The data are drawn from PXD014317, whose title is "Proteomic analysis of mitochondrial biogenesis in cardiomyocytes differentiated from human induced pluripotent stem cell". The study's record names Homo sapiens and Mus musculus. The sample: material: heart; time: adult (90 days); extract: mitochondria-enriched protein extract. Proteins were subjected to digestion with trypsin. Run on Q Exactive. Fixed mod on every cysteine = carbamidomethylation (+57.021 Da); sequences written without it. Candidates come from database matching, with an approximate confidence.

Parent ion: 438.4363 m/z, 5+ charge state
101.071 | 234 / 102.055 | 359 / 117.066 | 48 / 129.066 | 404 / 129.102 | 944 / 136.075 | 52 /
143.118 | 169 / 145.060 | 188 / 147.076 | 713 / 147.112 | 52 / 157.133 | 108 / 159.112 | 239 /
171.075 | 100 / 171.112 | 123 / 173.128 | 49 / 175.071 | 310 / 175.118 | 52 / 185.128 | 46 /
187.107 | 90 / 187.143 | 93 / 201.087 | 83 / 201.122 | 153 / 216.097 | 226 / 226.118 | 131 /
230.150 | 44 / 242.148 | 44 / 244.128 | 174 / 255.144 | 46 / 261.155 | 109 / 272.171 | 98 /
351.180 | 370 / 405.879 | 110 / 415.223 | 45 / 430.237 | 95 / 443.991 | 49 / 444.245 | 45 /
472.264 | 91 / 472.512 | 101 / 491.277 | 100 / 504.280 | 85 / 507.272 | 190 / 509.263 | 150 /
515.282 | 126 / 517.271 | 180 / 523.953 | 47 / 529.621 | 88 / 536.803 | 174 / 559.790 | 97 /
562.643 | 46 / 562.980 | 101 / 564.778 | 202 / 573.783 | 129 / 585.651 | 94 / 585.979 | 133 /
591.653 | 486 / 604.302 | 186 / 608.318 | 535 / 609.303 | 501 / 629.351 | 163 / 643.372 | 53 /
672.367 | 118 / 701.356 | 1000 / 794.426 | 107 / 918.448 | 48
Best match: SSGALSVDKKPTSTKPSSSAPR (confident, 99%)
Mass error: -2.0 ppm | From protein: Microtubule-associated protein 4 (Map4, P27546) | Species: Mus musculus | Neutral mass: 2187.145 Da | Order taken from the database: G3-A4, S13-T14, S19-A20
Assignments: 101.071 = internal GA-CO; 117.066 = internal SG-CO; 129.066 = internal GA; 145.060 = internal SG; 147.076 = a2; 157.133 = internal AL-CO; 159.112 = internal SV-CO; 173.128 = internal LS-CO; 175.071 = b2; 175.118 = y1; 185.128 = internal AL; 187.107 = internal SV; 201.122 = internal LS; 216.097 = internal SGA; 230.150 = internal TK; 242.148 = internal GAL; 244.128 = internal DK; 255.144 = y2-NH3; 272.171 = y2; 351.180 = y7(2+); 405.879 = y12(3+); 415.223 = y8(2+); 430.237 = y4; 491.277 = y14(3+); 509.263 = y10(2+); 515.282 = internal PTSTK; 517.271 = y5; 529.621 = y15(3+); 559.790 = y11(2+); 562.643 = y16(3+); 591.653 = y17(3+); 604.302 = y6; 608.318 = y12(2+); 629.351 = y18(3+); 672.367 = y13(2+); 701.356 = y7